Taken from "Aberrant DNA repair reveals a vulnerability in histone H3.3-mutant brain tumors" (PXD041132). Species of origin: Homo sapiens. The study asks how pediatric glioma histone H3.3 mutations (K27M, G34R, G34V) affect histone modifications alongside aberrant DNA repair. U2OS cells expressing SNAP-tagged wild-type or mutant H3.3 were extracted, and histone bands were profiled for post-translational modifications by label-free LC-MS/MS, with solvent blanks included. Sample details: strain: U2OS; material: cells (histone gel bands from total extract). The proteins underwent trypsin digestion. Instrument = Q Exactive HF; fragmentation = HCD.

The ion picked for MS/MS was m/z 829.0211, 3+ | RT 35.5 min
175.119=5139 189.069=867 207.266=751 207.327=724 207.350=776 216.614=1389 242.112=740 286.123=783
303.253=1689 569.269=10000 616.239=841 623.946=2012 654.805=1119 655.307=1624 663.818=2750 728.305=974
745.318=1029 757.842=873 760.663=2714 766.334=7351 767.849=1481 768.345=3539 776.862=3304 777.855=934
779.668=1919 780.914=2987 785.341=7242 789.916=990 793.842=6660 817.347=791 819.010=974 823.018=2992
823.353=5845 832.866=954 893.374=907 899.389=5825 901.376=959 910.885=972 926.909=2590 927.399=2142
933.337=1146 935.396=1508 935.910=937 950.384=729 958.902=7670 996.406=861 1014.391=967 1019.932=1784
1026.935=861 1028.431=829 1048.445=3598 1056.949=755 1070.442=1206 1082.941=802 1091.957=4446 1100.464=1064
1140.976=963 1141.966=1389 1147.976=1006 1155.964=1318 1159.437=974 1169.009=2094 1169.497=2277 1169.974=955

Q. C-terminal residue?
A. Arginine (R).

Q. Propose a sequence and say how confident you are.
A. MGPSGGEGMEPERRDSQDGSSYR
How sure: 99%

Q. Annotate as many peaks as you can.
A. y1 175.119 | b2 189.069 | internal-GPS 242.112 | b3 286.123 | y5 569.269 | b7 616.239 | y11-H2O²⁺ 654.805 | y11-NH3²⁺ 655.307 | y11²⁺ 663.818 | y21³⁺ 766.334 | y13-H2O²⁺ 767.849 | y13-NH3²⁺ 768.345 | y13²⁺ 776.862 | y22³⁺ 785.341 | b15²⁺ 793.842 | precursor-H2O³⁺ 823.018 | precursor-NH3³⁺ 823.353 | y14-NH3²⁺ 832.866 | y8 899.389 | b17²⁺ 901.376 | y16-NH3²⁺ 926.909 | b10 933.337 | y16²⁺ 935.396 | b18-NH3²⁺ 950.384 | b18²⁺ 958.902 | y9-H2O 996.406 | y18-NH3²⁺ 1019.932 | y18²⁺ 1028.431 | y19-NH3²⁺ 1048.445 | y19²⁺ 1056.949 | y20-NH3²⁺ 1091.957 | y20²⁺ 1100.464 | b22²⁺ 1155.964 | b12 1159.437 | y22-NH3²⁺ 1169.009